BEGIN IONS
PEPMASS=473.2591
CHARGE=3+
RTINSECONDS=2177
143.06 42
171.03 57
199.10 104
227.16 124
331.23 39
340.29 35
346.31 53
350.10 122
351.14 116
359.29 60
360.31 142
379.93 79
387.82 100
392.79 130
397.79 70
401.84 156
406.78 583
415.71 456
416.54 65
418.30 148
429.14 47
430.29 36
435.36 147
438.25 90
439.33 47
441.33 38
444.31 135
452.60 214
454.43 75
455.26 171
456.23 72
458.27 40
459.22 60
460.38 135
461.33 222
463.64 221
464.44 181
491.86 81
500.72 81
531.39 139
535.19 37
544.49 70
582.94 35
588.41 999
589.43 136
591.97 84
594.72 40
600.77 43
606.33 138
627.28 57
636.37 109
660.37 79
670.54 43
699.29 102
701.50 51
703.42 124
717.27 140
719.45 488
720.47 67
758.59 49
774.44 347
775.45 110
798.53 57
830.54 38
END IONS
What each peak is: 588.41 -> y(6) | 406.78 -> b(8)-H2O^2 | 415.71 -> b(8)^2 | 418.30 -> y(4) | 435.36 -> b(9)-H2O^2 or y(13)^3 | 717.27 -> b(7) | 531.39 -> y(5) | 589.43 -> y(6) M+1 | 444.31 -> b(9)^2 | 636.37 -> b(13)^2 | 699.29 -> b(7)-H2O | 591.97 -> b(12)-H2O^2 | 500.72 -> b(10)^2 | 491.86 -> b(10)-H2O^2 | 379.93 -> y(8)^2 | 660.37 -> b(6) | 544.49 -> b(11)^2 | 359.29 -> b(7)^2 | 701.50 -> y(7) | 758.59 -> y(8) | 600.77 -> b(12)^2 | 331.23 -> y(3) | 830.54 -> b(8)
Hits: {"DRTEGTGLGLSIAK": "99%"}
Modifications: none | Molecular formula: C59H104N18O22 | Theoretical neutral mass: 1416.7573 Da | Mass error: -1.3 ppm | Matched intensity: 46% | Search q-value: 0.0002 | Neutral mass: 1416.755 Da | Residues whose order the peaks leave open: D1-T6

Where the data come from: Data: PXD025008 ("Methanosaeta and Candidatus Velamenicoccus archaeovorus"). The sample: run type: fraction series; organism: Methanosaeta and Candidatus Velamenicoccus archaeovorus (enrichment culture); material: cells; medium: methanogenic medium with limonene as carbon source; extract: 10 000 S pellet (10kS cells); fraction: gel slice 01. Proteins were subjected to digestion with trypsin. Instrument used: LTQ Orbitrap Velos. Fragmentation used: CID. Expect fragment mass errors of up to 0.5 m/z.